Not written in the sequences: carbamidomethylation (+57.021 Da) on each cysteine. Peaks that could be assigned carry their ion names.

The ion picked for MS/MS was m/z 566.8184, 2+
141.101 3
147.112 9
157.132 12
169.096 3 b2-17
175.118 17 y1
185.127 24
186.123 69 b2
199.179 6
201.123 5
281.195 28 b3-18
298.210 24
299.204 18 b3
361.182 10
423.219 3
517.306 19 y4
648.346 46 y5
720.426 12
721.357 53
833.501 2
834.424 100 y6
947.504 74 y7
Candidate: GKLWMLQTR, 0.99
Modified residues: none
Backbone bonds with an ion: 5 of 8
Measured neutral mass: 1131.622 Da

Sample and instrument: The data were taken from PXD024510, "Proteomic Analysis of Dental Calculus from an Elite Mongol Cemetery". The sample: organism: Homo sapiens; material: dental calculus (archaeological); extract: SP3 protein extraction, trypsin digest. The digestion used trypsin. Instrument of acquisition: Q Exactive.